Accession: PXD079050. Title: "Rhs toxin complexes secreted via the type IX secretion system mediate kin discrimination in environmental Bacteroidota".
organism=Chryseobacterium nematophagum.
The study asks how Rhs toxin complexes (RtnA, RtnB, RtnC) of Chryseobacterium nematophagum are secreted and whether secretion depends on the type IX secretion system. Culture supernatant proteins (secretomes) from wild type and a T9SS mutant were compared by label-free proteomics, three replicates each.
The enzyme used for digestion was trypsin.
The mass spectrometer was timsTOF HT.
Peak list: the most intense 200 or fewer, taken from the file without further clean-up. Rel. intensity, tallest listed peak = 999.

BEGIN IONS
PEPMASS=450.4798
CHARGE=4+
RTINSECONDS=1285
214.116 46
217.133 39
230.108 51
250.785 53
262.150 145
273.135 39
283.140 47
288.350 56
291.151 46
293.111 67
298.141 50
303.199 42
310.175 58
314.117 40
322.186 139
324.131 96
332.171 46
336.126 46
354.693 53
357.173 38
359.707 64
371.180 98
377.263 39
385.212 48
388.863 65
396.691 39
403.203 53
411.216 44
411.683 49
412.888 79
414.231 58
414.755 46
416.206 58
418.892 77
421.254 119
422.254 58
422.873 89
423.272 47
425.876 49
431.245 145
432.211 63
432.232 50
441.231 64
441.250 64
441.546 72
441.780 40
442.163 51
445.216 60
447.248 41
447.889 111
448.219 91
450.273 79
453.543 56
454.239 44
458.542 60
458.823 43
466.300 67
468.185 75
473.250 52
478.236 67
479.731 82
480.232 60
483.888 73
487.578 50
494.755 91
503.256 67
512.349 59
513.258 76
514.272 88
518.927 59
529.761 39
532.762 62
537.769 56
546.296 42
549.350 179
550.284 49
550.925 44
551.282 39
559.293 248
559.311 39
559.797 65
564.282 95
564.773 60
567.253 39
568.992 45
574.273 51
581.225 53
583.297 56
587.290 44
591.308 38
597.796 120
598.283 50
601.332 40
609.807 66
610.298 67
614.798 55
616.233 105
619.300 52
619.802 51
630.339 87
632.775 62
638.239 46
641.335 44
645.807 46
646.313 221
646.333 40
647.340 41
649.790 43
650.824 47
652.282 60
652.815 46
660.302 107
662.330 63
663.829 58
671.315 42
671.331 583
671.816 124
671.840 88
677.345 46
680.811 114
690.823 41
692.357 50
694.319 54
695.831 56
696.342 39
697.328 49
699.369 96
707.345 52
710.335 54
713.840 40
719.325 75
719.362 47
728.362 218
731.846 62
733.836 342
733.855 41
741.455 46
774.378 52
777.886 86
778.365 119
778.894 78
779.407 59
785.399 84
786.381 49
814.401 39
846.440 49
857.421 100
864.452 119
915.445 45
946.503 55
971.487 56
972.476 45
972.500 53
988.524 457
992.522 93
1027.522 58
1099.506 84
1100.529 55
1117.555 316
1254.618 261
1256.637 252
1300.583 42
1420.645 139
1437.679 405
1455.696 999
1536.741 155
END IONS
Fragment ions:
y2+ +SR	262.150
y6+	646.313
y9+ +SVR	988.524
y9++	494.755
y10+ +E	1117.555
y10++	559.293
y11+ +H	1254.618
y12++ +S	671.331
y12+++	447.889
y13+ +N	1455.696
y13++	728.362
y14++ +V	777.886
y14+++	518.927
b14+++	513.258
y7-NH3+	785.399
y9-NH3+	971.487
y10-NH3+	1100.529
y10-H2O++	550.284
y11-NH3++	619.300
y12-H2O++	662.330
y13-H2O+	1437.679
y14-H2O+	1536.741
b13-NH3++	696.342
a2+	217.133
internal NSHE	468.185
y10++ isotope	559.797
y11-NH3++ isotope	619.802
y9-NH3+ isotope	972.500
Interpretation: IMVNSHESVRPTGESR - secure
Monoisotopic mass: 1797.8792 Da | Precursor mass error: +6.1 ppm | Backbone bonds with an ion: 8 of 15